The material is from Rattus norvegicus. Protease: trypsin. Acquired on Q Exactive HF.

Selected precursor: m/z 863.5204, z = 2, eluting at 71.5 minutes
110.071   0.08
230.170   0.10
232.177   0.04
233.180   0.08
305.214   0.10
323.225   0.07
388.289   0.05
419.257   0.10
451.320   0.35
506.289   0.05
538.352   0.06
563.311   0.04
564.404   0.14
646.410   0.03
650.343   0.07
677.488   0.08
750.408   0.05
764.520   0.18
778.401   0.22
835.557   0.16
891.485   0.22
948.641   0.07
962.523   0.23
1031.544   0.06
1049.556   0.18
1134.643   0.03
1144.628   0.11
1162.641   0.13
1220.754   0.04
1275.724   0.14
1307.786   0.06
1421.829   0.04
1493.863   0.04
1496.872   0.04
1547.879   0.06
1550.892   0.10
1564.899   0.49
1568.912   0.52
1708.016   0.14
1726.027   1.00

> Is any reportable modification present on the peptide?
Yes; a TMTpro tag on the N-terminus and a TMTpro tag on K11.

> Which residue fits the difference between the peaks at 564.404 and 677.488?
The gap comes to 113.084. The residue that fits is leucine or isoleucine (L/I), residue mass 113.084.

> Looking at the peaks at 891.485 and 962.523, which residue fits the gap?
A difference of 71.038 is observed; it matches alanine (A), residue mass 71.037.

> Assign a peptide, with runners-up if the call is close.
[TMTpro]-NSGSQLASLLK[TMTpro] (prob. 0.99)

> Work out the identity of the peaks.
305.214 tag ion
419.257 b1
451.320 y1
506.289 b2
563.311 b3
564.404 y2
650.343 b4
677.488 y3
750.408 a5
764.520 y4
778.401 b5
835.557 y5
891.485 b6
948.641 y6
962.523 b7
1031.544 b8-H2O
1049.556 b8
1134.643 a9
1144.628 b9-H2O
1162.641 b9
1220.754 y9
1275.724 b10
1307.786 y10
1726.027 precursor